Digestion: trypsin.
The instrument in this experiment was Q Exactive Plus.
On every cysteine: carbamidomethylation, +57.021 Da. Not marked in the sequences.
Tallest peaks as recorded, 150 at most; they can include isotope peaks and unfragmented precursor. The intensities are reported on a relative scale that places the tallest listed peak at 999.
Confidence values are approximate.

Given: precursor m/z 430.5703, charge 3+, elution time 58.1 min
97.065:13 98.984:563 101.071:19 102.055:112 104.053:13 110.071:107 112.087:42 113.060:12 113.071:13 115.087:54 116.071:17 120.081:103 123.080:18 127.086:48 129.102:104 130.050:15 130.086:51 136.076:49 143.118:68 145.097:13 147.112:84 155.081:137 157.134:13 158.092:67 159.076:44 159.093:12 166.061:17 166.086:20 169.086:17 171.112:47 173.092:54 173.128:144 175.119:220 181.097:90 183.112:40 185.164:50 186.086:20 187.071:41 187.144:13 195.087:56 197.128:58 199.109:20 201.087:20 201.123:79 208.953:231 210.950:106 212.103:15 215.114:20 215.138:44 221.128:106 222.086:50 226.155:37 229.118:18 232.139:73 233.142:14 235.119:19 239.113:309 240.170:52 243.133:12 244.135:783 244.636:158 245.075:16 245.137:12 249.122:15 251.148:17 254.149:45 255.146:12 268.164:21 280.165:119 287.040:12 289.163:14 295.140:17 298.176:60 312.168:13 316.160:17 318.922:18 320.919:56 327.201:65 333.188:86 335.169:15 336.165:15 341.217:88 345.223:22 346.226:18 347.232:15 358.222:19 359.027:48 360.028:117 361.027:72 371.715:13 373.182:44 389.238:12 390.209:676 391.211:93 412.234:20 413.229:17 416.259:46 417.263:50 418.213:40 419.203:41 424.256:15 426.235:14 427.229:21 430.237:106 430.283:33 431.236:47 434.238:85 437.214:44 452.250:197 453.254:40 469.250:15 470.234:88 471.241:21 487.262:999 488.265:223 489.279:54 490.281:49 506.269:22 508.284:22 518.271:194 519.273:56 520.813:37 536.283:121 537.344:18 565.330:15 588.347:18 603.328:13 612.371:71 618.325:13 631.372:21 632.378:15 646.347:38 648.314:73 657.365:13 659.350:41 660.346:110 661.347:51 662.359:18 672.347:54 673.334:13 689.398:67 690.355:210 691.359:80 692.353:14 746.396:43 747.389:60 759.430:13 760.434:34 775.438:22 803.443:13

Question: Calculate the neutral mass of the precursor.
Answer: 1288.689 Da, from (m/z − 1.00728) × 3.

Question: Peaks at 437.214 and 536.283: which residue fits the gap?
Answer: The interval measures 99.069 and matches valine (V), residue mass 99.068.

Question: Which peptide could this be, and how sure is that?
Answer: THPTVPGIPGGTR [secure]

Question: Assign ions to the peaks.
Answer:
imm(H): 110.071
imm(R-NH3): 112.087
PG-CO internal: 127.086
GI-CO internal: 143.118
PG internal: 155.081
y1-NH3: 158.092
GT internal: 159.076
GI internal: 171.112
TV-CO internal: 173.128
y1: 175.119
PT-H2O internal: 181.097
TV-H2O internal: 183.112
VP internal: 197.128
PT internal: 199.109
TV internal: 201.123
PGG internal: 212.103
HP internal: 235.119
b2: 239.113
y5²⁺: 244.135
y5²⁺ isotope: 244.636
y5²⁺ 2nd isotope: 245.137
VPG internal: 254.149
PGI internal: 268.164
PTV-H2O internal: 280.165
PTV internal: 298.176
y3-NH3: 316.160
y3: 333.188
b3: 336.165
y4-NH3: 373.182
y4: 390.209
y4 isotope: 391.211
b4-H2O: 419.203
b4: 437.214
PTVPG internal: 452.250
PTVPG internal isotope: 453.254
y5-H2O: 469.250
y5-NH3: 470.234
y5-NH3 isotope: 471.241
y5: 487.262
y5 isotope: 488.265
a5: 508.284
b5-H2O: 518.271
b5-H2O isotope: 519.273
b5: 536.283
PTVPGI internal: 565.330
y7: 657.365
a7: 662.359
b7-H2O: 672.347
b7: 690.355
b7 isotope: 691.359
b8: 803.443

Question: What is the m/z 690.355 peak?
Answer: At m/z 690.355: b7, corresponding to the first 7 residues (THPTVPG), charge 1+.

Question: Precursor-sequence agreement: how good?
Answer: Calc. m/z 430.5702, error +0.2 ppm.

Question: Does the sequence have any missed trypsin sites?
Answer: No site was missed.